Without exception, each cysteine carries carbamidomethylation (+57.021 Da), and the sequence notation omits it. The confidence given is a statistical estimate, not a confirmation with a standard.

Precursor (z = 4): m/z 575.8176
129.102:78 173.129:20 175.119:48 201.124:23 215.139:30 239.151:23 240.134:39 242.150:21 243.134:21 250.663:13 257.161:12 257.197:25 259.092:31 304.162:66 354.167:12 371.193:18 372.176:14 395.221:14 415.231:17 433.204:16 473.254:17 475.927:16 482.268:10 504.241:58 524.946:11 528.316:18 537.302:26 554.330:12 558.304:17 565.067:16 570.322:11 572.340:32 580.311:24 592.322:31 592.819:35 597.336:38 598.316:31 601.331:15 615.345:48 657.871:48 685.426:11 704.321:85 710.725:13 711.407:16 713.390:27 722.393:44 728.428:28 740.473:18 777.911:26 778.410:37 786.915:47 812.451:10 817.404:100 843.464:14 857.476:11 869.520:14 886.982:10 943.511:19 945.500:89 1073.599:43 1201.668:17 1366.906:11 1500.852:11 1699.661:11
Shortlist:
1. [Carbamyl]-KKDLSLEEIQKKLEAAEER, 90%
2. KK[Carbamyl]DLSLEEIQKKLEAAEER, 5%
The fragments leave the site open.
Modifications: carbamylation on the N-terminus; Chemical formula: C98H170N28O35; Calculated mass: 2299.2383 Da; Precursor error: +1.3 ppm; Bonds covered: 15 of 18; Precursor neutral mass: 2299.241 Da; Order taken from the database: K1-D3, E14-A15
Explained peaks for the first candidate: y1 (175.119), y2 (304.162), y3 (433.204), y4 (504.241), y6 (704.321), y7 (817.404), y8 (945.500), y8^2+ (473.254), y9 (1073.599), y9^2+ (537.302), y10^2+ (601.331), y11^2+ (657.871), y12^2+ (722.393), y13^2+ (786.915), y13^3+ (524.946), y14^2+ (843.464), y16^2+ (943.511), b3 (415.231), b4 (528.316), b5 (615.345), b6 (728.428), b7 (857.476), y10-H2O^2+ (592.322), y10-NH3^2+ (592.819), y12-H2O^2+ (713.390), y13-H2O^2+ (777.911), b5-H2O (597.336), b5-NH3 (598.316), b6-NH3 (711.407), internal LS-CO (173.129), internal LS (201.124), internal LE-CO (215.139), internal IQ (242.150), internal LE (243.134), internal QK (257.161), internal KK (257.197), internal EE (259.092), internal LEE-H2O (354.167), internal EIQ (371.193), internal LEE (372.176), y13-H2O^2+ 13C (778.410)

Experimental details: The sample was obtained from Homo sapiens. Recorded for this sample: clinical group: histologically normal; time: fetal; material: ovary; extract: basic reversed-phase peptide fractionation; method: basic reversed-phase fractionation, LTQ Orbitrap Elite; fraction: 09. Proteins were cut into peptides with trypsin. Dissociation method: HCD.